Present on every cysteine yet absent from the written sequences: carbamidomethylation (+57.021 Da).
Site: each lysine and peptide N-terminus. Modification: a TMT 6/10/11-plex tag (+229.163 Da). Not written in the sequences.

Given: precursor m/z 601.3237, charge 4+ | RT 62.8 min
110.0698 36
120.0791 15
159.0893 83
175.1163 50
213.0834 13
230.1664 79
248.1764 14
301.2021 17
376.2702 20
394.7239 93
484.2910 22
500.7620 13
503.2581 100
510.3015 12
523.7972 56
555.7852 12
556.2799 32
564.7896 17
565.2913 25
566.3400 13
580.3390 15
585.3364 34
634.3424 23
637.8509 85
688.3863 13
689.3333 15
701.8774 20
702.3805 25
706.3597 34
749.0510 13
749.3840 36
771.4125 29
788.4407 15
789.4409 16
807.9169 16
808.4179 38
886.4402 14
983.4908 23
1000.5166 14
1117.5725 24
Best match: ASDWKLDQPDWTGRLR 99%
Formula: C102[13C]8H170N28[15N]2O30
Explained intensity: 73%
Bonds covered: 9 of 15
Protein's organism: Mus musculus
Neutral mass: 2401.266 Da
Order not shown by the fragments: S2-D3, P9-D10, W11-L15
Annotated peaks: imm. W (159.0893); y1 (175.1163); PD internal (213.0834); cleaved tag (230.1664); b1 (301.2021); y6²⁺ (394.7239); y4-NH3 (484.2910); y8²⁺ (500.7620); b3 (503.2581); b5²⁺ (523.7972); y9-H2O²⁺ (555.7852); y9-NH3²⁺ (556.2799); y9²⁺ (564.7896); b6²⁺ (580.3390); y5-NH3 (585.3364); b7²⁺ (637.8509); b4 (689.3333); b8²⁺ (701.8774); b8²⁺ 13C (702.3805); y6-NH3 (771.4125); y6 (788.4407); b10²⁺ (807.9169); y7-NH3 (886.4402); y8-NH3 (983.4908); y8 (1000.5166)

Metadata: The sample material stems from Mus musculus. Sample conditions: run type: fraction series; material: striatum; mixed conditions: vehicle + L-dopa and sitagliptin + L-dopa; fraction: fraction 09. Proteins were digested with trypsin. Spectra from Orbitrap Exploris 240, fragmentation method HCD.